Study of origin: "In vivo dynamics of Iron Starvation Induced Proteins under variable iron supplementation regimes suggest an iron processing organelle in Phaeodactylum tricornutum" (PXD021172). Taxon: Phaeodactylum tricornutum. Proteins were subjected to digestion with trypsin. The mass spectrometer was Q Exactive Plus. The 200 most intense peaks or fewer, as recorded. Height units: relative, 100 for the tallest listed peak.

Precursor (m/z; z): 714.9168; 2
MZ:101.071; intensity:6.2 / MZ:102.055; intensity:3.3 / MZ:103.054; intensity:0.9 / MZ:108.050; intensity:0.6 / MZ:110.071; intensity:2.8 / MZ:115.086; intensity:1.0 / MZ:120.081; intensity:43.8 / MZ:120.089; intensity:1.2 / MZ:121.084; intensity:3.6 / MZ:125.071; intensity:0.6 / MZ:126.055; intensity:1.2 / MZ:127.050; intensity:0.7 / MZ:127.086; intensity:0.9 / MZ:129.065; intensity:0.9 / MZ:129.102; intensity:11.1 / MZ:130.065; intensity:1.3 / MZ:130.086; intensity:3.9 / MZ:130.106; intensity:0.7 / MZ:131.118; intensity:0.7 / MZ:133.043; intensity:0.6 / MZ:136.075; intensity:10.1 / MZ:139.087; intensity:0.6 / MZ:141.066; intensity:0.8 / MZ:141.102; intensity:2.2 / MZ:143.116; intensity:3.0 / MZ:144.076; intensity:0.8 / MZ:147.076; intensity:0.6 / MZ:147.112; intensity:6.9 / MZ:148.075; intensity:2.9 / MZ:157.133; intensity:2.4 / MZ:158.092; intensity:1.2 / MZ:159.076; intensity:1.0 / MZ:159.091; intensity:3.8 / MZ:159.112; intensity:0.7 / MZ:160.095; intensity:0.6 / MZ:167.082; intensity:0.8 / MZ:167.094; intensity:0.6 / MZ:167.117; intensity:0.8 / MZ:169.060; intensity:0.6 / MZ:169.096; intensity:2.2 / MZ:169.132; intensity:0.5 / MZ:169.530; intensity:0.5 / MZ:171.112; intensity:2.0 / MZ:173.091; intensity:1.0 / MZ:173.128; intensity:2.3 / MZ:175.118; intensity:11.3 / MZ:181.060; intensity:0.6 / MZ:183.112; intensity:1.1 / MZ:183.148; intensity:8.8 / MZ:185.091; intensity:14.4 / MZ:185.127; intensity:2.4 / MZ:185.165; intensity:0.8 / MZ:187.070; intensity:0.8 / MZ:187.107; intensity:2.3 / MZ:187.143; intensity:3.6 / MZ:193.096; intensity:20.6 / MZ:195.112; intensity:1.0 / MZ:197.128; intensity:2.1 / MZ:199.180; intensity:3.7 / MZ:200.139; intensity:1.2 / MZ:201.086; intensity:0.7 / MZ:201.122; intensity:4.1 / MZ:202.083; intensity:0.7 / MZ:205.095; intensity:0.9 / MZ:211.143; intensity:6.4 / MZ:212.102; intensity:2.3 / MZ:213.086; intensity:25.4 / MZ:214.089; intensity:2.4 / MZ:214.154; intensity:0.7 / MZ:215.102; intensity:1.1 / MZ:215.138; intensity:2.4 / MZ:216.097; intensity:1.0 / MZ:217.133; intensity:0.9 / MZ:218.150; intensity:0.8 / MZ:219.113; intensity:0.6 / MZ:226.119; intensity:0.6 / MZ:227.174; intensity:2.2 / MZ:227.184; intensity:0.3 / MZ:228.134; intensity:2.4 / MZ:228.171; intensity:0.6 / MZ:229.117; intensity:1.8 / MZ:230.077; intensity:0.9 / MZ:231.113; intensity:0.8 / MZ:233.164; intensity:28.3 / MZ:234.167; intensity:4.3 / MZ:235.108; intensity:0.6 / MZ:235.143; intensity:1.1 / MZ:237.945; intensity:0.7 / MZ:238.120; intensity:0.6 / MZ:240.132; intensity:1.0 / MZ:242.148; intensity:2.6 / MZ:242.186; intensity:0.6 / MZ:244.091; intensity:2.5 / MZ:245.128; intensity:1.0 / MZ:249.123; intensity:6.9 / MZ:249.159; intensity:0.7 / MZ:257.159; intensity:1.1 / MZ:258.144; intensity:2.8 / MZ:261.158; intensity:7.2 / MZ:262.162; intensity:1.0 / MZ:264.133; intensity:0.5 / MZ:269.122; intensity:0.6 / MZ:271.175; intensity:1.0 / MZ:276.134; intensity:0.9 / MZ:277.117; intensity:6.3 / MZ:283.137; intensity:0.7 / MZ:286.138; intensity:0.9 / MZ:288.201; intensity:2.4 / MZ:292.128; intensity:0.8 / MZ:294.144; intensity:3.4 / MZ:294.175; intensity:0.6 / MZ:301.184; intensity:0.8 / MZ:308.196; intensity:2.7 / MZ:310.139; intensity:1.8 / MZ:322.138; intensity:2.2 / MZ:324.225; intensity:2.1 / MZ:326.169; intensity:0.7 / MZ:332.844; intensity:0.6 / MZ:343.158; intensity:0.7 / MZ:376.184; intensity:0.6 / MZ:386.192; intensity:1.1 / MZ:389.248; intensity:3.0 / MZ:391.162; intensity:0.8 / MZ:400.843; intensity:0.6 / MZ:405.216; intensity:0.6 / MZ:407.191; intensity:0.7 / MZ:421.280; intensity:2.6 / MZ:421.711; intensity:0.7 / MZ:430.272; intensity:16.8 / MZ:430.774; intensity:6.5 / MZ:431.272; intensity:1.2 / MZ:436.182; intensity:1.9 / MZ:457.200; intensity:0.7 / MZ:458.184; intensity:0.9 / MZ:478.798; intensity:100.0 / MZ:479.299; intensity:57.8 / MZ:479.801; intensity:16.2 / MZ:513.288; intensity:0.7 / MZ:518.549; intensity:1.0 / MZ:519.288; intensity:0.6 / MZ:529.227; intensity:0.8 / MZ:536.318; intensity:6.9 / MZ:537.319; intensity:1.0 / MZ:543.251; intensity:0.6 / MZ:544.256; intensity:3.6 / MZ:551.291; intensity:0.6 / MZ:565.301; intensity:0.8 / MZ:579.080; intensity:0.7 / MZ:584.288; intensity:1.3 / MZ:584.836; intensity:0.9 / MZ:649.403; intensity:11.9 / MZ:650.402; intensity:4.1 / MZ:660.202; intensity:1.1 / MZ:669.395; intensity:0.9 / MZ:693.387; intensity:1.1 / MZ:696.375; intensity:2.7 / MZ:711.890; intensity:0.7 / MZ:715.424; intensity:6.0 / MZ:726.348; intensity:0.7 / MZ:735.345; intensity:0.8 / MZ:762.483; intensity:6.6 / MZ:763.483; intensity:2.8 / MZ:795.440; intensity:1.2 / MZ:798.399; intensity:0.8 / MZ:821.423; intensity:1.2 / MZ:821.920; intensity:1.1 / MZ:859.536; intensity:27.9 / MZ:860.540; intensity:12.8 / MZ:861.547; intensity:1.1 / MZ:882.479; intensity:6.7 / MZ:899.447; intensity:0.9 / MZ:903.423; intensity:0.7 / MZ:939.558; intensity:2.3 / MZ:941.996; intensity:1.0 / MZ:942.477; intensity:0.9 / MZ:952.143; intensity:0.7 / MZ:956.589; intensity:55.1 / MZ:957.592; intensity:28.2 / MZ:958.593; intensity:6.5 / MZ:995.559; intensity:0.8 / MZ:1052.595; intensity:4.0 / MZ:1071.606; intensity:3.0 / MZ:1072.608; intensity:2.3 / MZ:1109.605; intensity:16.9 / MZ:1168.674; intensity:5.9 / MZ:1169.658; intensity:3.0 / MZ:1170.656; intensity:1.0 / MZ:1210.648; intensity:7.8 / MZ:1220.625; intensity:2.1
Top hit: FLPDPPILFTLR
Assignment confidence: 99%
Not ruled out: none close
Molecular formula: C71H109N15O16
Monoisotopic mass: 1427.8177 Da
Precursor mass error: +1.0 ppm
Organism: Phaeodactylum tricornutum
Observed mass: 1427.819 Da
Ions assigned:
  478.798 y8++
  479.299 y8++ 13C
  956.589 y8
  120.081 imm(F)
  233.164 a2
  957.592 y8 13C
  859.536 y7
  213.086 int. PD
  430.272 y7++
  479.801 y8++ 13C2
  185.091 int. PD-CO
  860.540 y7 13C
  649.403 y5
  175.118 y1
  183.148 int. LP-CO
  261.158 b2
  249.123 int. FT
  536.318 y4
  762.483 y6
  430.774 y7++ 13C
  958.593 y8 13C2
  211.143 int. LP
  1168.674 y10
  234.167 a2 13C
  650.402 y5 13C
  199.180 int. IL-CO
  187.143 int. TL-CO
  121.084 imm(F) 13C
  1071.606 y9
  389.248 y3
  763.483 y6 13C
  308.196 int. PPI
  421.280 int. PPIL
  214.089 int. PD 13C
  215.138 int. TL
  288.201 y2
  1072.608 y9 13C
  939.558 y8-NH3
  227.174 int. IL
  197.128 int. TL-H2O
  324.225 int. PIL
  310.139 int. PDP
  431.272 y7++ 13C2
  158.092 y1-NH3
  861.547 y7 13C2
  537.319 y4 13C
  195.112 int. PP
  271.175 y2-NH3
  262.162 b2 13C
  584.836 y10++
  669.395 int. PPILFT
  167.117 int. PP-CO
  231.113 int. FT-H2O
  326.169 int. LPD
  407.191 int. PDPP
  519.288 y4-NH3